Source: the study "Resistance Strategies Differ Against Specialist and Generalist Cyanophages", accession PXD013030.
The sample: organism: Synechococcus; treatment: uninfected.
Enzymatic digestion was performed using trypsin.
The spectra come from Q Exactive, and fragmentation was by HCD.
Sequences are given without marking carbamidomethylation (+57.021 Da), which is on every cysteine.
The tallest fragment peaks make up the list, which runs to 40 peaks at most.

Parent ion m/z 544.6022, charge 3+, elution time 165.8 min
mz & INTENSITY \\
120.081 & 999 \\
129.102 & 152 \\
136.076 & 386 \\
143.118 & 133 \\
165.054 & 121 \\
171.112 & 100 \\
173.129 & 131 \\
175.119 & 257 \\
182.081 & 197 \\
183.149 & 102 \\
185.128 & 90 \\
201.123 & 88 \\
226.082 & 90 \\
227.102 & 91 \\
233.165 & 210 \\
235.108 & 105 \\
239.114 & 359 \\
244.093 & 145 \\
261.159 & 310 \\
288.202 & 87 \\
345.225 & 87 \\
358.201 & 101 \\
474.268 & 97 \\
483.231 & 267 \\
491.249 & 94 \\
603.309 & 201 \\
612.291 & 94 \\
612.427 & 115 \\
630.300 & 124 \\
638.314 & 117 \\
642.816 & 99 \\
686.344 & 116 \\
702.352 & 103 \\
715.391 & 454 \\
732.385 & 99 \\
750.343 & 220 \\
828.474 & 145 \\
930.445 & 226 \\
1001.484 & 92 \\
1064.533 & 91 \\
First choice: ENLPESLVM[+15.9949]EEVAR
Est. probability: 0.99
Calculated monoisotopic mass: 1630.7872 Da
Error: -1.5 ppm
Cleavages seen: 7 of 13
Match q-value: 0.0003
Observed mass: 1630.785 Da
Fragment matches: 175.12 -> y1, 226.08 -> b2-H2O, 244.09 -> b2, 345.23 -> y3, 474.27 -> y4, 603.31 -> y5, 638.31 -> y11++, 686.34 -> y12-NH3++, 750.34 -> y6